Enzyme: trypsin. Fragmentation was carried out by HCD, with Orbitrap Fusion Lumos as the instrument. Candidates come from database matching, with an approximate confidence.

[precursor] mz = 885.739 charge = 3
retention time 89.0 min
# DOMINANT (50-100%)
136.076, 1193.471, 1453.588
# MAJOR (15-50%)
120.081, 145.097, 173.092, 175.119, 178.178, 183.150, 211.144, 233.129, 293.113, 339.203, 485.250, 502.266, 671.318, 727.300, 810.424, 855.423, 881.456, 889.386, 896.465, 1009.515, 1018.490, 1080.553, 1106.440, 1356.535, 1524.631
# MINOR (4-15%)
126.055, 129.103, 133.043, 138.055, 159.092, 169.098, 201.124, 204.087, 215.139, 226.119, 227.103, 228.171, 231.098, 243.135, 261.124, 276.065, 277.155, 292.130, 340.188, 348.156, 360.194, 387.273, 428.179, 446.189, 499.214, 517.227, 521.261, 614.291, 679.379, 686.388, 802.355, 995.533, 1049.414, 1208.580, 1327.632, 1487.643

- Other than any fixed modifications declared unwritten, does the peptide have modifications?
  Yes. To be listed: carbamidomethylation on C17.

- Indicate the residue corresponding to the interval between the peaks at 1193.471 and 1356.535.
  gap=163.064; residue=tyrosine (Y); residue mass=163.063

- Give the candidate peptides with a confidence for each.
  TASDAAPLQYLAPYSGC[Carbamidomethyl]SMGEYFR (confidence 0.99)

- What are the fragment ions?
  120.081: Imm-F, 133.043: Imm-C(cam), 136.076: Imm-Y, 145.097: a2, 169.098: int AP, 173.092: b2, 175.119: y1, 183.150: int PL-28, 211.144: int PL, 233.129: int PY-28, 261.124: int PY, 277.155: int YL, 292.130: int QY, 293.113: int EY, 339.203: int PLQ, 348.156: int PYS, 428.179: b5-18, 446.189: b5, 485.250: y3, 499.214: b6-18, 502.266: int PLQY, 517.227: b6, 614.291: y4, 671.318: y5, 686.388: int PLQYLA, 727.300: y12(2+), 802.355: y6, 855.423: b9, 889.386: y7, 1018.490: b10, 1049.414: y8, 1106.440: y9, 1193.471: y10, 1356.535: y11, 1453.588: y12, 1524.631: y13

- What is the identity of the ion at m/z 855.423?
  The ion b9 accounts for m/z 855.423: the first 9 residues (TASDAAPLQ), charge 1+.